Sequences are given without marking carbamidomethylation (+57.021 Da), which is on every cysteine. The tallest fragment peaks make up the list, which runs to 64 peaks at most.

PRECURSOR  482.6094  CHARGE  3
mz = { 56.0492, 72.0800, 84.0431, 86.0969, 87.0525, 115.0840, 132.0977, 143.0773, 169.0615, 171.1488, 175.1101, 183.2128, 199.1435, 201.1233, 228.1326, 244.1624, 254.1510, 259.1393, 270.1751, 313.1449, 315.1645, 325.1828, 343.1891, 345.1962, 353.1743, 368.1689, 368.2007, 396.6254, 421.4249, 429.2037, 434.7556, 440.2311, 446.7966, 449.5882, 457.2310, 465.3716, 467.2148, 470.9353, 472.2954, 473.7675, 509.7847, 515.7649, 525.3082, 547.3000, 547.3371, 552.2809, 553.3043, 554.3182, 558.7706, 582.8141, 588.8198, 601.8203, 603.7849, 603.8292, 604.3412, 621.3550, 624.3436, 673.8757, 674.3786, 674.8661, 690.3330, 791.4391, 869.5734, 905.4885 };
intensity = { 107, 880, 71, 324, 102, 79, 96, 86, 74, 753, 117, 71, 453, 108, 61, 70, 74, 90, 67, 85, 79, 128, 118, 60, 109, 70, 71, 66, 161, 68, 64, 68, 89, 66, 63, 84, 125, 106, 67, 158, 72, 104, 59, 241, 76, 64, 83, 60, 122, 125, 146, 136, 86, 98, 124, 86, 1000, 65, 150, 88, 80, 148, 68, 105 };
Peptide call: VVAASLNPIDYKR, probability 0.99
Mods: none
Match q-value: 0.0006
Source protein: Quinone oxidoreductase-like protein (L484_020497, W9S0M4)
Location: 51-63
Precursor neutral mass: 1444.806 Da
Order not shown by the fragments: P8-R13
Interpreted peaks:
mz,ion
72.08,V immonium
86.10,L/I immonium
171.15,a2+
199.14,b2+
201.12,int(SL)
228.13,int(LN)
315.16,int(SLN)
449.59,y12+++
509.78,y8++
553.30,y9++
588.82,y10++
624.34,y11++
673.88,y12++
791.44,y6+
905.49,y7+

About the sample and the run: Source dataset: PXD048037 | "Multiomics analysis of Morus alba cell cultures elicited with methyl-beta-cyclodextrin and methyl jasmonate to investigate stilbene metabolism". Organism of origin: Morus alba. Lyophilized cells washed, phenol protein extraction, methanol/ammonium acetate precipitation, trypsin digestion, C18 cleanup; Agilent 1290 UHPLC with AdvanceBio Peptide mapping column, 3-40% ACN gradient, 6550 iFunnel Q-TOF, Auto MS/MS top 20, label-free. Recorded for this sample: material: suspension culture cells; extract: total protein, phenol extraction, tryptic digest; time: 24 h. enzyme=trypsin. Fragmentation was carried out by CID, with 6550 iFunnel Q-TOF LC/MS as the instrument.